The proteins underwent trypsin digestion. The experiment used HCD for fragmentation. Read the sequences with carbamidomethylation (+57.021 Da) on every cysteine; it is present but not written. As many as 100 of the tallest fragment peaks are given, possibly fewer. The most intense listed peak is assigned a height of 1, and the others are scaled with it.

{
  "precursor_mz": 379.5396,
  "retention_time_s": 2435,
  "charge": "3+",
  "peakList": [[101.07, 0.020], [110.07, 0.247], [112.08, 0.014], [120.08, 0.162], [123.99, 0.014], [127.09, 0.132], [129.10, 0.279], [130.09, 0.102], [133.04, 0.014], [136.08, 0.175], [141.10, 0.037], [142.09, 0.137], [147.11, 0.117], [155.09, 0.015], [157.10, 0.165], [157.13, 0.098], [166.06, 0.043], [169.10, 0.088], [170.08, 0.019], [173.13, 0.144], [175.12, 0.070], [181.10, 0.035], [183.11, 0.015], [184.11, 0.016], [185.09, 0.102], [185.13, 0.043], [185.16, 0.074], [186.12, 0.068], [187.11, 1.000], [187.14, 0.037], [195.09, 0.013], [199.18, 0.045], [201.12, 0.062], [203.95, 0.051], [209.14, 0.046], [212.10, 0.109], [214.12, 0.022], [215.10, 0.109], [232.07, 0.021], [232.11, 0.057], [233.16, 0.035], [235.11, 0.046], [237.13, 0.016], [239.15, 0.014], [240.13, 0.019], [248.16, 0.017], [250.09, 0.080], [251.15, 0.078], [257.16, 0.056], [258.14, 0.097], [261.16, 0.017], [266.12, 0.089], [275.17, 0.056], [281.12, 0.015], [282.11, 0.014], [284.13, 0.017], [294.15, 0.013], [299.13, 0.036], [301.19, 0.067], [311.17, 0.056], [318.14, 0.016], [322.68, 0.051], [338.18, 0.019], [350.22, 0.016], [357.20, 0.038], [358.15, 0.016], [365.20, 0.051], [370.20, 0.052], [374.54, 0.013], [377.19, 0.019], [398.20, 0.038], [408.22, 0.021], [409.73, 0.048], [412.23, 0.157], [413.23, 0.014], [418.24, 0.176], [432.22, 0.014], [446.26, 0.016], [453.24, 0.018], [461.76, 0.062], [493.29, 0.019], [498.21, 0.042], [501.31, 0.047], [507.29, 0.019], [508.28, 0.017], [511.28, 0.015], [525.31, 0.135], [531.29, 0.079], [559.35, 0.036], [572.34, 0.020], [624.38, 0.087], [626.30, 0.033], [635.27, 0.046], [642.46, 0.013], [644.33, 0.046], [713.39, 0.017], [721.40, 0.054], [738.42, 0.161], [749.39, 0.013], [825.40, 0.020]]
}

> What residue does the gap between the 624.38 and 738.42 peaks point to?
The peaks are 114.04 apart, matching asparagine (N) with residue mass 114.04.

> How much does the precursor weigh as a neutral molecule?
Multiplying (m/z − 1.00728) by 3 gives a neutral mass of 1135.597 Da.

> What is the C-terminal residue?
Residue: lysine (K).

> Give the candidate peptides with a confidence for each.
DVSPNVIHQK
Reliability: confident, 99%
Lower-ranked matches: -

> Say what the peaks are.
187.11 a2
129.10 y1-H2O
110.07 Imm-H
418.24 y7++
738.42 y6
412.23 y3
525.31 y4
147.11 y1
215.10 b2
130.09 y1-NH3
258.14 y2-NH3
624.38 y5
461.76 y8++
311.17 int. PNV
257.16 y2-H2O
275.17 y2
721.40 y6-NH3
409.73 y7-NH3++
398.20 int. VSPN
299.13 int. SPN
101.07 Imm-Q
453.24 y8-NH3++
508.28 y4-NH3
350.22 int. VIH
281.12 int. SPN-H2O

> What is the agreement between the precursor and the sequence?
Calculated m/z 379.5401 implies an error of -1.4 ppm.

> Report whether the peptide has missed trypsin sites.
The peptide contains none.